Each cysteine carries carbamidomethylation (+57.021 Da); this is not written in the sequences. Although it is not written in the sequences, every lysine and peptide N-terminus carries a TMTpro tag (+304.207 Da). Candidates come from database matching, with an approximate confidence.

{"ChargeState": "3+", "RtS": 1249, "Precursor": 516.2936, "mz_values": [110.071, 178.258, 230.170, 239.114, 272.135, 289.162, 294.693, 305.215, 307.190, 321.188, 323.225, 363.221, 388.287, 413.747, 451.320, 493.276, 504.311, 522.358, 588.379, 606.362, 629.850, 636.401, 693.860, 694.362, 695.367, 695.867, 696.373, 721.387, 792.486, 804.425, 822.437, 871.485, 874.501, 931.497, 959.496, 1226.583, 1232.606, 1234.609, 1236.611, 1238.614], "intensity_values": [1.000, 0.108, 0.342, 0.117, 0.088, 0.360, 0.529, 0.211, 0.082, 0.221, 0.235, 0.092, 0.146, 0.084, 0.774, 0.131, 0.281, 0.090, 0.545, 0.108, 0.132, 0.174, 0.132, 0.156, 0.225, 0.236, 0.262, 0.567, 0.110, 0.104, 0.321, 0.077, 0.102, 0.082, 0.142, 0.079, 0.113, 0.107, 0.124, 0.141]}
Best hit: GMLDTHHK
Assignment confidence: confident
Modified residues: only the fixed ones | Theoretical neutral mass: 1545.8583 Da | Bond coverage: 6 of 7 | Organism: Mus musculus | Precursor neutral mass: 1545.859 Da | Residues the ladder does not order: G1-M2
Labelled peaks: 451.320 (y1), 588.379 (y2), 294.693 (y2 2+), 363.221 (y3 2+), 413.747 (y4 2+), 493.276 (b2), 606.362 (b3), 721.387 (b4), 822.437 (b5), 959.496 (b6), 804.425 (b5-H2O), 931.497 (a6), 239.114 (int TH), 110.071 (imm H), 305.215 (whole tag)

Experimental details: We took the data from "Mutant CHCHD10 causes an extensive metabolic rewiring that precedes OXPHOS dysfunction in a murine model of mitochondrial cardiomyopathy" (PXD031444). The sample analysed here came from Mus musculus. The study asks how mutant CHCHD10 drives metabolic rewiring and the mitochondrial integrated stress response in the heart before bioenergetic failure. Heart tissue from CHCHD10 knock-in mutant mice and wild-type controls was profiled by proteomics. Sample conditions: material: heart. Enzyme: trypsin. Mass spectrometer Orbitrap Fusion Lumos, fragmentation HCD.